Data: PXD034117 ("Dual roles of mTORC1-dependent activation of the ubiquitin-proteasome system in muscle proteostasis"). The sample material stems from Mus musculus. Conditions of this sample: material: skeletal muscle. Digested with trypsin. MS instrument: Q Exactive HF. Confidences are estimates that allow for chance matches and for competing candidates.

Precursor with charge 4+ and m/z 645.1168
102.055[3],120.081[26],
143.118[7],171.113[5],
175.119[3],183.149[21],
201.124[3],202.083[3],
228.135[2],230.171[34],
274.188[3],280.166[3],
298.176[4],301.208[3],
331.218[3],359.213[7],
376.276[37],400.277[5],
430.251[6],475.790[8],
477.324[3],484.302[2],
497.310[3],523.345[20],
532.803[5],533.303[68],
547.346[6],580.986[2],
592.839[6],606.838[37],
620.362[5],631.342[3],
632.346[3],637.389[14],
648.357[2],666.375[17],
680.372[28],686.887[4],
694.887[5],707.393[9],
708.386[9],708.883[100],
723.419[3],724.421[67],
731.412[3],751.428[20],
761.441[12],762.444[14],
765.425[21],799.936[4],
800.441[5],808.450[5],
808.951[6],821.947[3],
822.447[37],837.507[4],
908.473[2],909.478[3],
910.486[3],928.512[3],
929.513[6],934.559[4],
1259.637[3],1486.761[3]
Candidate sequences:
  [TMT6plex]-EAYK[TMT6plex]DFFGINPISNFK[TMT6plex] [99%]
Modifications: a TMT 6/10/11-plex tag on the N-terminus, a TMT 6/10/11-plex tag on K4 and a TMT 6/10/11-plex tag on K16 | Monoisotopic mass: 2576.4247 Da | Mass error: +5.2 ppm | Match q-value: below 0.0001 | Protein match: Sarcalumenin (Srl, Q7TQ48) | Location: 398-413 | Observed mass: 2576.438 Da | Residues whose order the peaks leave open: Y3-K4
Labelled peaks:
102.055[3] <imm E>,120.081[26] <imm F>,
143.118[7] <int(GI-CO)>,171.113[5] <int(GI)>,
175.119[3] <?>,183.149[21] <?>,
201.124[3] <int(IS)>,202.083[3] <int(SN)>,
228.135[2] <int(IN)>,230.171[34] <tag ion>,
274.188[3] <?>,280.166[3] <int(PIS-H2O)>,
298.176[4] <int(PIS)>,301.208[3] <?>,
331.218[3] <a1>,359.213[7] <b1>,
376.276[37] <y1>,400.277[5] <?>,
430.251[6] <b2>,475.790[8] <b4++>,
477.324[3] <?>,484.302[2] <?>,
497.310[3] <?>,523.345[20] <y2>,
532.803[5] <?>,533.303[68] <b5++>,
547.346[6] <?>,580.986[2] <?>,
592.839[6] <?>,606.838[37] <b6++>,
620.362[5] <y3-NH3>,631.342[3] <?>,
632.346[3] <?>,637.389[14] <y3>,
648.357[2] <?>,666.375[17] <?>,
680.372[28] <b7++>,686.887[4] <?>,
694.887[5] <?>,707.393[9] <y4-NH3>,
708.386[9] <?>,708.883[100] <b8++>,
723.419[3] <?>,724.421[67] <y4>,
731.412[3] <?>,751.428[20] <?>,
761.441[12] <?>,762.444[14] <?>,
765.425[21] <b9++>,799.936[4] <?>,
800.441[5] <?>,808.450[5] <?>,
808.951[6] <?>,821.947[3] <?>,
822.447[37] <b10++>,837.507[4] <y5>,
908.473[2] <?>,909.478[3] <?>,
910.486[3] <?>,928.512[3] <?>,
929.513[6] <?>,934.559[4] <y6>,
1259.637[3] <?>,1486.761[3] <?>
Looks chimeric with: [TMT6plex]-AVFVDLEPTVIDEVR [z=3] - 175.119 = y1, 274.188 = y2, 400.277 = b2, 547.346 = b3, 631.342 = y5, 761.441 = b5, 928.512 = y8